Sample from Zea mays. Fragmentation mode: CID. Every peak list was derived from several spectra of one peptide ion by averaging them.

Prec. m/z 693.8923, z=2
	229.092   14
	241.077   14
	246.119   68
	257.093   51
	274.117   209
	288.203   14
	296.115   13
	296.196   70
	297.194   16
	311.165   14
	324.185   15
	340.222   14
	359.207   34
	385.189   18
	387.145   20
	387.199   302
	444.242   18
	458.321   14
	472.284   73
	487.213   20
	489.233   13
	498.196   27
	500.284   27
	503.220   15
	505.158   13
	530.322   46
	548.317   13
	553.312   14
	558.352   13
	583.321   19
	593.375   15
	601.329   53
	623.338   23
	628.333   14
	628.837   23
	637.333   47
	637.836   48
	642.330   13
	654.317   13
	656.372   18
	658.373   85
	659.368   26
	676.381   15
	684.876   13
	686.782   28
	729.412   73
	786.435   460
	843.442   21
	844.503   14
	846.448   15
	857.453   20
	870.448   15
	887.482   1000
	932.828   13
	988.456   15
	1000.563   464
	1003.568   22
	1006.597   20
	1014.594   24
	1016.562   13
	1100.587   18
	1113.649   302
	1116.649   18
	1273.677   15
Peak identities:
- y(2), 288.203
- y(4), 530.322
- y(7), 786.435
- y(8), 887.482
- y(8) 2+, 444.242
- y(9), 1000.563
- y(10), 1113.649
- y(11), 1273.677
- y(11) 2+, 637.333
- b(2), 274.117
- b(3), 387.199
- b(4), 500.284
- b(5), 601.329
- b(8), 857.453
- y(8)-NH3, 870.448
- y(10)-H2O 2+, 548.317
- y(11)-H2O 2+, 628.333
- y(11)-NH3 2+, 628.837
- b(5)-H2O, 583.321
- a(3), 359.207
- a(4), 472.284
- precursor-H2O 2+, 684.876
- y(11) 2+ M+1, 637.836
Matches:
  LC[Carbamidomethyl]LITGAQELLR (0.99)
Monoisotopic mass: 1385.7701 Da